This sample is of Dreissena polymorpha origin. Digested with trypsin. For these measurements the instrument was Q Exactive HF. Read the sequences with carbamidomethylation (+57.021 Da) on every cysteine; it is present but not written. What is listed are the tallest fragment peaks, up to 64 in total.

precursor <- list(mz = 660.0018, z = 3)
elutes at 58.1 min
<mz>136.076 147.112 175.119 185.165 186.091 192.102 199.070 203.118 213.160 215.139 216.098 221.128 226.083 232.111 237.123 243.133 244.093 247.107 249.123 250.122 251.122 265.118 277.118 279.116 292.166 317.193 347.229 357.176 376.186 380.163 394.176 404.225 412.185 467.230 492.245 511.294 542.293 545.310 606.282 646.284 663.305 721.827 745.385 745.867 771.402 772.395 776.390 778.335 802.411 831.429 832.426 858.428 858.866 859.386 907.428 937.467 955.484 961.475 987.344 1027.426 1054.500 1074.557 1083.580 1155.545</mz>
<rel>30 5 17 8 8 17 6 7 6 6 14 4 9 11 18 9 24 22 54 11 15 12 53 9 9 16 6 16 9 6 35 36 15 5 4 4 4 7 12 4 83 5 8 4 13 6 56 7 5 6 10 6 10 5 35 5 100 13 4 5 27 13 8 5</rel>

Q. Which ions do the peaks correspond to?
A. 175.119 -> y1, 317.193 -> y3, 771.402 -> y7, 858.428 -> y8, 955.484 -> y9, 1083.580 -> y10, 542.293 -> y10^2, 277.118 -> b2, 376.186 -> b3, 937.467 -> y9-H2O, 249.123 -> a2, 357.176 -> int(LEN), 136.076 -> imm. Y

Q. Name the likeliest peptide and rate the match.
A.
  FEVLENYKPSPELDAAR (99%)
Looks chimeric with: YTFMIGSDGATR, charge 2, m/z 659.81; its peaks: 265.118 -> b2, 404.225 -> y4, 412.185 -> b3, 606.282 -> y6, 663.305 -> y7, 776.390 -> y8, 907.428 -> y9, 1054.500 -> y10, 1155.545 -> y11